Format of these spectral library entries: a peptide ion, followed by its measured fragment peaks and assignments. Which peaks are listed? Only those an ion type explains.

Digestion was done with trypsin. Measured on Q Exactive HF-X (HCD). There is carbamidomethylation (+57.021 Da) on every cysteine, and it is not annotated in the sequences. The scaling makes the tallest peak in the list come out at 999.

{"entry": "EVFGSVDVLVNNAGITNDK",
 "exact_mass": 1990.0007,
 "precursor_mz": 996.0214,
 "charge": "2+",
 "mass_to_charge": [120.083,129.104,147.115,201.126,229.121,262.143,274.123,292.133,358.180,359.159,376.189,415.202,433.212,477.237,502.236,520.245,590.325,601.307,619.316,647.344,716.333,718.382,734.342,815.402,832.427,833.418,929.450,946.473,1045.541,1141.600,1158.625,1257.695,1355.703,1372.723,1471.791,1558.821,1615.854],
 "RelativeIntensity": [436,216,184,433,459,150,157,146,188,158,310,135,105,829,343,136,117,202,87,506,154,366,245,192,289,204,147,999,925,104,908,300,79,636,184,97,139],
 "assignment": ["imm F","y_1-H2O","y_1","a_2","b_2","y_2","FGS-H2O internal","FGS internal","b_3-H2O","y_3-NH3","b_3","b_4-H2O","b_4","y_4","b_5-H2O","b_5","y_5","b_6-H2O","b_6","y_6","b_7-H2O","y_7","b_7","b_8-H2O","y_8","b_8","y_9-NH3","y_9","y_10","b_11-H2O","y_11","y_12","y_13-NH3","y_13","y_14","y_15","b_16"]}
Confidence: high

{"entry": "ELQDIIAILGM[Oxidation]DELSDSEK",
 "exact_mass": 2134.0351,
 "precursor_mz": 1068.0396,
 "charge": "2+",
 "mass_to_charge": [101.073,147.115,215.141,225.126,229.121,242.153,243.136,244.096,342.206,353.186,357.181,358.162,363.192,371.195,413.244,468.215,470.268,478.220,486.225,565.254,571.316,581.300,599.310,678.338,694.384,712.396,755.440,765.424,766.414,783.434,807.376,896.520,922.407,1062.471,1126.470,1175.555,1239.555,1288.645,1352.641,1359.682,1423.680,1472.763,1536.764],
 "RelativeIntensity": [92,58,76,85,59,72,96,201,85,205,239,72,106,104,115,480,117,105,508,257,238,239,508,111,119,201,56,128,66,509,99,269,105,401,999,252,730,128,349,219,525,130,351],
 "assignment": ["imm Q","y_1","a_2","b_2-H2O","DI internal","LQ internal","b_2","QD internal","DII internal","b_3-H2O","LQD internal","DEL internal","y_3","b_3","DIIA internal","b_4-H2O","LQDI internal","y_4","b_4","y_5","a_5","b_5-H2O","b_5","y_6","b_6-H2O","b_6","a_7","b_7-H2O","b_7-NH3","b_7","y_7","b_8","y_8","y_10-CH4SO","y_10","y_11-CH4SO","y_11","y_12-CH4SO","y_12","y_13-CH4SO","y_13","y_14-CH4SO","y_14"]}
Confidence: high

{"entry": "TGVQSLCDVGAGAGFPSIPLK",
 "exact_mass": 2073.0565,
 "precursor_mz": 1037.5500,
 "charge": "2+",
 "mass_to_charge": [101.073,120.083,129.104,130.088,147.115,159.079,183.151,205.099,211.147,216.100,228.137,258.148,260.200,285.159,329.188,357.254,386.209,455.229,470.339,473.240,558.334,568.318,586.328,654.427,801.502,843.374,858.525,861.385,929.558,942.446,960.456,986.578,1017.480,1057.616,1088.519,1114.641,1213.709,1328.748,1420.673,1488.771,1601.851,1688.891],
 "RelativeIntensity": [71,50,70,41,147,51,69,36,69,41,82,161,44,47,35,999,155,65,52,82,52,99,75,591,48,34,150,108,68,52,84,257,41,102,38,534,148,140,47,274,73,109],
 "assignment": ["imm Q","imm F","y_1-H2O","y_1-NH3","y_1","b_2","IP-CO internal","GF internal","IP internal","QS internal","VQ internal","b_3","y_2","GVQ internal","QSL internal","y_3","b_4","b_5-H2O","y_4","b_5","a_6","b_6-H2O","b_6","y_6","y_7","b_8-H2O","y_8","b_8","y_9","b_9-H2O","b_9","y_10","b_10","y_11","b_11","y_12","y_13","y_14","b_15","y_15","y_16","y_17"]}
Confidence: high